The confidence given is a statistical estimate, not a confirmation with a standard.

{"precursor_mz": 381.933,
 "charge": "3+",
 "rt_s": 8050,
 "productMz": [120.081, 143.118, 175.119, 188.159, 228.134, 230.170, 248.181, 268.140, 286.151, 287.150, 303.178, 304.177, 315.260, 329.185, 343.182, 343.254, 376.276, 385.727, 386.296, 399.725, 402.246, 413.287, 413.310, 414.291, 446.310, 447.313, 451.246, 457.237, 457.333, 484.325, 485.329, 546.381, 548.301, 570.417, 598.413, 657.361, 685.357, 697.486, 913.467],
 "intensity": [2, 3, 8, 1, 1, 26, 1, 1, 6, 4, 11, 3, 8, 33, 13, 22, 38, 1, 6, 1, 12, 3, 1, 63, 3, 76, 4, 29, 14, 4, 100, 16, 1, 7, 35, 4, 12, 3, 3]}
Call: [TMT6plex]-LAAIVAK[TMT6plex] - high, 99%
Monoisotopic mass: 1142.7793 Da; Intensity explained: 71%; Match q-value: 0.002; From protein: Large ribosomal subunit protein uL13 (RPL13A, P40429); Residues: 19-25; Measured neutral mass: 1142.777 Da; Order not shown by the fragments: none
Fragment assignments:
230.170 tag ion
315.260 a1
343.254 b1
376.276 y1
386.296 a2
414.291 b2
447.313 y2
457.333 a3
485.329 b3
546.381 y3
570.417 a4
598.413 b4
697.486 b5

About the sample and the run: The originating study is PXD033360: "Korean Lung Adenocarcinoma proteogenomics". Source organism: Homo sapiens. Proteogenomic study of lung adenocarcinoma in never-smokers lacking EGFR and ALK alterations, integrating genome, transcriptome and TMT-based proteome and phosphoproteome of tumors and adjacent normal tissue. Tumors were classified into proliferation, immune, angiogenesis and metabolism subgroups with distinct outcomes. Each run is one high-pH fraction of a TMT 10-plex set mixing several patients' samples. Sample details: material: lung tissue; clinical group: never-smoker lung adenocarcinoma without EGFR or ALK alteration; extract: tryptic peptides, high-pH reversed-phase fraction, global proteome; fraction: 6. Proteolytic enzyme: trypsin. Mass spectrometer Q Exactive, fragmentation HCD.